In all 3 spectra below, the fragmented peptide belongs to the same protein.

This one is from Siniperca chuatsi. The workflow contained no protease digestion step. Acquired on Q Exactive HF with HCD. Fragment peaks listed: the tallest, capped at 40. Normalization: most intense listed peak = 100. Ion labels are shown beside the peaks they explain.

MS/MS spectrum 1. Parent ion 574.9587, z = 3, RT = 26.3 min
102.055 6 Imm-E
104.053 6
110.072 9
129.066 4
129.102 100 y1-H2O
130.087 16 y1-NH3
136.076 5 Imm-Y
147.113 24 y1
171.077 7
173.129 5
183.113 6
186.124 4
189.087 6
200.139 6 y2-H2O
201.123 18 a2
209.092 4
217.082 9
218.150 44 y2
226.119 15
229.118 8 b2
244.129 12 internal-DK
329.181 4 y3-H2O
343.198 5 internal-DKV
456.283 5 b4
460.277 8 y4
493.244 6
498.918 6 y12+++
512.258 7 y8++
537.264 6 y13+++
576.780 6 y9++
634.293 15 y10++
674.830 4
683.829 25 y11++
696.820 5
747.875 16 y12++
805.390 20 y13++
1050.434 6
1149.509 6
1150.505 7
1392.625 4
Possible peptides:
- IDKVDEERYDLEAK (high)

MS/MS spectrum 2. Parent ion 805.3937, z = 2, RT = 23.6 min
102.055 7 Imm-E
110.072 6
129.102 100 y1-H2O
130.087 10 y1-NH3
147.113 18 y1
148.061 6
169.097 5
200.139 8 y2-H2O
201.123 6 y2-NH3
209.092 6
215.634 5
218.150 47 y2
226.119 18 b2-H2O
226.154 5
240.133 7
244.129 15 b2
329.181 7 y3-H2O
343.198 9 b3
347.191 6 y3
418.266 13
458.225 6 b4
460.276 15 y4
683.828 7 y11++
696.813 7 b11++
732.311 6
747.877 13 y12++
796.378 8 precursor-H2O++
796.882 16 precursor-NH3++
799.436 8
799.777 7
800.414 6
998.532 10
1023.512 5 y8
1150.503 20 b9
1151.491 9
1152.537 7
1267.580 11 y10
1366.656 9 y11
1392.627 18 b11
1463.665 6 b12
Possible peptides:
- DKVDEERYDLEAK (high)

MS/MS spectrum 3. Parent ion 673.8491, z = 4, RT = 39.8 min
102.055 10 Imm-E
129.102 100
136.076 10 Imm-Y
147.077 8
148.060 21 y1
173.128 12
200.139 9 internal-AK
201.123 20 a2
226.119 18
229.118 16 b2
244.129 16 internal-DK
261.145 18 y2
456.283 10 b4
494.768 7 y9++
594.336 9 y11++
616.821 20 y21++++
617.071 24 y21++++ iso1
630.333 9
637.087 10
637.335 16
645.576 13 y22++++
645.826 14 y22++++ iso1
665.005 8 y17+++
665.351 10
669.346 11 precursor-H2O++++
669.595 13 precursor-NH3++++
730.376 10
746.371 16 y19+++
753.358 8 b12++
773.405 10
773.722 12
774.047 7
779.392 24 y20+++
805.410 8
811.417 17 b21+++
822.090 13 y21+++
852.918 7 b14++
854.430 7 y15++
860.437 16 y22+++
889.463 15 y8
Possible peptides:
- IDKVDEERYDLEAKVGKADKEIE (high)

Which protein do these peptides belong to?
Troponin I (B9VJM2).

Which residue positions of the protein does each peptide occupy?
IDKVDEERYDLEAK (68-81), IDKVDEERYDLEAKVGKADKEIE (68-90), DKVDEERYDLEAK (69-81).

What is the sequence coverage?
That is 23 of 171 residues, so 13%.